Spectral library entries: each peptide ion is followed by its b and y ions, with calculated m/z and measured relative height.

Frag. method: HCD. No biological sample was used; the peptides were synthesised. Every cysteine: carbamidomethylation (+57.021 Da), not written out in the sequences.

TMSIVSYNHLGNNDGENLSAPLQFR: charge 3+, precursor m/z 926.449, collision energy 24
175.119 : 6 [y1]
233.095 : 26 [b2]
320.127 : 21 [b3]
322.187 : 8 [y2]
330.695 : 7 [y5 2+]
366.214 : 2 [y6 2+]
433.212 : 13 [b4]
450.246 : 5 [y3]
523.293 : 2 [y9 2+]
532.280 : 9 [b5]
563.330 : 3 [y4]
619.312 : 1 [b6]
660.383 : 73 [y5]
731.420 : 34 [y6]
818.452 : 100 [y7]
866.883 : 6 [b16 2+]
872.934 : 2 [y16 2+]
923.905 : 14 [b17 2+]
931.536 : 19 [y8]
941.464 : 2 [y17 2+]
980.447 : 22 [b18 2+]
998.485 : 5 [y18 2+]
1023.963 : 3 [b19 2+]
1033.477 : 4 [b9]
1045.579 : 21 [y9]
1059.481 : 2 [b20 2+]
1080.017 : 12 [y19 2+]
1123.533 : 45 [y20 2+]
1146.561 : 4 [b10]
1164.550 : 11 [b22 2+]
1173.067 : 35 [y21 2+]
1203.583 : 1 [b11]
1229.609 : 9 [y22 2+]
1231.643 : 9 [y11]
1273.125 : 31 [y23 2+]
1346.670 : 3 [y12]
1431.669 : 2 [b13]
1546.695 : 2 [b14]
1603.717 : 1 [b15]
1631.777 : 4 [y15]
1732.760 : 3 [b16]

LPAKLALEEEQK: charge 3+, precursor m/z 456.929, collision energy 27
147.113 : 4 [y1]
211.144 : 3 [b2]
275.171 : 6 [y2]
297.702 : 4 [b6 2+]
354.244 : 1 [b7 2+]
388.195 : 2 [y6 2+]
404.214 : 3 [y3]
410.276 : 9 [b4]
533.257 : 10 [y4]
544.303 : 14 [y9 2+]
579.822 : 23 [y10 2+]
594.397 : 6 [b6]
628.348 : 100 [y11 2+]
662.299 : 14 [y5]
707.481 : 1 [b7]
775.383 : 7 [y6]
846.420 : 11 [y7]
959.504 : 10 [y8]
1087.599 : 2 [y9]

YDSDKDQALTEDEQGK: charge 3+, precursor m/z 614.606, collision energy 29
147.113 : 17 [y1]
204.134 : 20 [y2]
279.098 : 28 [b2]
332.193 : 7 [y3]
403.680 : 8 [y7 2+]
461.235 : 12 [y4]
462.191 : 5 [b8 2+]
576.262 : 31 [y5]
681.331 : 4 [y12 2+]
705.305 : 38 [y6]
724.278 : 6 [b6]
738.844 : 5 [y13 2+]
782.360 : 39 [y14 2+]
806.353 : 100 [y7]
839.874 : 24 [y15 2+]
852.337 : 12 [b7]
919.437 : 19 [y8]
923.374 : 48 [b8]
990.474 : 12 [y9]
1036.458 : 5 [b9]
1233.559 : 7 [y11]

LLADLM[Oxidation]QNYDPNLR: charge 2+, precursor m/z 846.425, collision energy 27
175.119 : 8 [y1]
227.175 : 26 [b2]
288.203 : 3 [y2]
298.213 : 6 [b3]
402.246 : 2 [y3]
413.239 : 21 [b4]
499.299 : 100 [y4]
526.324 : 7 [b5]
583.767 : 8 [y9 2+]
614.326 : 28 [y5]
640.309 : 5 [y10 2+]
673.359 : 7 [b6]
697.822 : 2 [y11 2+]
733.341 : 11 [y12 2+]
777.389 : 20 [y6]
789.883 : 5 [y13 2+]
801.417 : 4 [b7]
891.432 : 29 [y7]
915.460 : 4 [b8]
1019.490 : 34 [y8]
1078.524 : 4 [b9]
1166.526 : 29 [y9]
1193.551 : 12 [b10]
1279.610 : 8 [y10]
1394.637 : 13 [y11]
1465.674 : 13 [y12]

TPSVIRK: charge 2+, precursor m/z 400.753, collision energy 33
147.113 : 7 [y1]
199.108 : 11 [b2]
286.140 : 2 [b3]
301.703 : 3 [y5 2+]
303.214 : 5 [y2]
327.700 : 3 [b6 2+]
350.229 : 54 [y6 2+]
416.298 : 19 [y3]
515.366 : 24 [y4]
602.398 : 100 [y5]
699.451 : 18 [y6]

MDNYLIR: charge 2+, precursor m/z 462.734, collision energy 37
175.119 : 69 [y1]
247.075 : 29 [b2]
288.203 : 35 [y2]
361.118 : 10 [b3]
401.287 : 41 [y3]
524.181 : 1 [b4]
564.350 : 40 [y4]
678.393 : 93 [y5]
793.420 : 100 [y6]

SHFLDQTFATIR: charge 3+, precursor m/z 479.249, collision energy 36
175.119 : 35 [y1]
225.098 : 86 [b2]
288.203 : 11 [y2]
372.167 : 61 [b3]
389.251 : 36 [y3]
460.288 : 100 [y4]
485.251 : 19 [b4]
600.278 : 30 [b5]
607.356 : 57 [y5]
708.404 : 17 [y6]
728.336 : 11 [b6]
829.384 : 6 [b7]

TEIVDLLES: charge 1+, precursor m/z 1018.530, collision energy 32
231.098 : 100 [b2]
235.092 : 4 [y2]
344.182 : 87 [b3]
348.177 : 4 [y3]
443.250 : 25 [b4]
558.277 : 68 [b5]
671.361 : 38 [b6]
784.445 : 7 [b7]

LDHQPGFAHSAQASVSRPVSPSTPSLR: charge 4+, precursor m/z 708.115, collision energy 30
175.119 : 6 [y1]
366.177 : 23 [b3]
472.288 : 4 [y4]
494.236 : 31 [b4]
502.241 : 12 [b9 2+]
545.757 : 10 [b10 2+]
581.275 : 4 [b11 2+]
597.296 : 4 [b17 3+]
645.305 : 4 [b12 2+]
655.348 : 12 [y19 3+]
679.027 : 4 [y20 3+]
680.823 : 4 [b13 2+]
691.891 : 6 [y13 2+]
728.050 : 4 [y21 3+]
735.407 : 17 [y14 2+]
747.057 : 6 [y22 3+]
757.420 : 4 [y7]
770.926 : 25 [y15 2+]
779.408 : 100 [y23 3+]
795.378 : 2 [b7]
822.095 : 4 [y24 3+]
834.955 : 27 [y16 2+]
866.416 : 10 [b8]
867.781 : 2 [y25 3+]
870.474 : 31 [y17 2+]
913.990 : 42 [y18 2+]
982.519 : 10 [y19 2+]
1018.038 : 4 [y20 2+]
1040.573 : 6 [y10]
1168.609 : 4 [y23 2+]

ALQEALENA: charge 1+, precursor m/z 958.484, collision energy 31
185.128 : 32 [b2]
204.098 : 14 [y2]
313.187 : 58 [b3]
333.140 : 6 [y3]
442.230 : 89 [b4]
446.225 : 6 [y4]
513.267 : 100 [b5]
626.351 : 35 [b6]
755.393 : 16 [b7]
869.436 : 6 [b8]

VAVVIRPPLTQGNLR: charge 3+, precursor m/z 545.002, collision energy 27
171.113 : 28 [b2]
270.181 : 12 [b3]
344.690 : 1 [y6 2+]
369.250 : 3 [b4]
459.267 : 3 [y4]
498.285 : 5 [y9 2+]
576.336 : 9 [y10 2+]
587.326 : 3 [y5]
632.878 : 55 [y11 2+]
638.435 : 1 [b6]
682.412 : 85 [y12 2+]
688.374 : 3 [y6]
731.946 : 100 [y13 2+]
767.465 : 36 [y14 2+]
995.563 : 2 [y9]

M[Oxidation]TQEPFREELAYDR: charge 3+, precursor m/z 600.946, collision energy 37
175.119 : 43 [y1]
249.090 : 7 [b2]
290.146 : 4 [y2]
377.149 : 4 [b3]
453.209 : 10 [y3]
524.246 : 16 [y4]
526.262 : 8 [y8 2+]
599.796 : 7 [y9 2+]
637.330 : 12 [y5]
648.323 : 100 [y10 2+]
712.844 : 22 [y11 2+]
766.373 : 6 [y6]
776.873 : 30 [y12 2+]
827.397 : 16 [y13 2+]
895.416 : 8 [y7]

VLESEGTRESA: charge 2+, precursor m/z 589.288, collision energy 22
177.087 : 9 [y2]
213.160 : 64 [b2]
306.130 : 4 [y3]
342.202 : 25 [b3]
429.234 : 8 [b4]
436.727 : 1 [b8 2+]
462.231 : 7 [y4]
483.212 : 21 [y9 2+]
501.249 : 11 [b9 2+]
539.754 : 15 [y10 2+]
544.765 : 34 [b10 2+]
558.277 : 13 [b5]
563.278 : 5 [y5]
615.298 : 2 [b6]
620.300 : 45 [y6]
716.346 : 3 [b7]
749.342 : 19 [y7]
836.374 : 61 [y8]
872.447 : 8 [b8]
965.417 : 100 [y9]
1001.490 : 12 [b9]
1078.501 : 10 [y10]

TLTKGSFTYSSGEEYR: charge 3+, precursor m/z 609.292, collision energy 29
175.119 : 10 [y1]
215.139 : 27 [b2]
316.187 : 4 [b3]
338.182 : 16 [y2]
370.664 : 6 [y6 2+]
414.180 : 4 [y7 2+]
418.729 : 4 [b8 2+]
467.225 : 20 [y3]
495.712 : 4 [y8 2+]
596.267 : 23 [y4]
653.289 : 80 [y5]
680.325 : 3 [b13 2+]
735.404 : 14 [b7]
740.321 : 84 [y6]
755.844 : 2 [y13 2+]
806.368 : 17 [y14 2+]
827.353 : 100 [y7]
836.451 : 38 [b8]
990.416 : 21 [y8]
999.515 : 10 [b9]
1086.547 : 2 [b10]
1382.586 : 3 [y12]